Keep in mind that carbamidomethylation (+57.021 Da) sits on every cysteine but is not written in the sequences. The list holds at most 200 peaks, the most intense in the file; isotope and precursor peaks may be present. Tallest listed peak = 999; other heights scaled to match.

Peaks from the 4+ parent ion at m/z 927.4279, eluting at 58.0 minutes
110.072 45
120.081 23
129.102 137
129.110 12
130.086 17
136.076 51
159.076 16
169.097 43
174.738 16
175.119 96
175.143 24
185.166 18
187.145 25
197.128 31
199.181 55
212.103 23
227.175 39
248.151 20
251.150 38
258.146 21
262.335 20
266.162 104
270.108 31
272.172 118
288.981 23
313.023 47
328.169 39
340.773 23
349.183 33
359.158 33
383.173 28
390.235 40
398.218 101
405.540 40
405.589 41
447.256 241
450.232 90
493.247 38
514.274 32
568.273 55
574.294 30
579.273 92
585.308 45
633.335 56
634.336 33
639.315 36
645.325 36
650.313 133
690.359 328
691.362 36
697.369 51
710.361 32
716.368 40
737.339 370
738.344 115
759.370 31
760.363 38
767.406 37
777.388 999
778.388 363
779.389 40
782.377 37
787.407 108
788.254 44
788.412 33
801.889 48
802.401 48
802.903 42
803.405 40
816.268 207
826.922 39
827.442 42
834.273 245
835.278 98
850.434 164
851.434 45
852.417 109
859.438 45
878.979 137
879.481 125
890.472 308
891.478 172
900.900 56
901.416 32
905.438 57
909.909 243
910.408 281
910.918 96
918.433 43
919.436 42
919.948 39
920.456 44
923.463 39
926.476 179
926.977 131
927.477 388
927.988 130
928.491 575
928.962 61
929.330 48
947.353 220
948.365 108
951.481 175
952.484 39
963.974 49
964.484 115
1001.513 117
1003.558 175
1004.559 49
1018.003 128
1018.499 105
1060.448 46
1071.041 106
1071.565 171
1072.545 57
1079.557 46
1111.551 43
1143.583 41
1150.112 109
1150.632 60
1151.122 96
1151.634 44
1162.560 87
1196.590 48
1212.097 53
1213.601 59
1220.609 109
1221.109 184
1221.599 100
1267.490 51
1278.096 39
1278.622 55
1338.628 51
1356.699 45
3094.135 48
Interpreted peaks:
* 175.119 = y1 +R
* 349.183 = y3 +SS
* 450.232 = y4 +T
* 579.273 = y5 +E
* 650.313 = y6 +A
* 737.339 = y7 +S
* 850.434 = y8 +L
* 951.481 = y9 +T
* 963.974 = y19²⁺
* 1071.041 = y21²⁺ +TL
* 1220.609 = y24²⁺ +PAM
* 359.158 = b4
* 1267.490 = b12
* 1162.560 = y11-H2O
* 1212.097 = y24-NH3²⁺
* 270.108 = b3-H2O
* 159.076 = a2
* 110.072 = imm. H
* 738.344 = y7 M+1
* 851.434 = y8 M+1
* 952.484 = y9 M+1
* 1221.109 = y24²⁺ M+1
Best hit: ADTAM[+15.9949]TTDDTEVPAMTLAPGHAALETQTLSAETSSR [good]
Mods: oxidation on M5 | Calculated mass: 3705.6986 Da | Share of listed intensity explained: 17% | Source protein: Mucin-20 (MUC20, Q8N307) | Position in protein: 32-67 | Protein's organism: Homo sapiens

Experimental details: Sample origin: Homo sapiens. Protein digestion was performed with trypsin. Fragmented by HCD.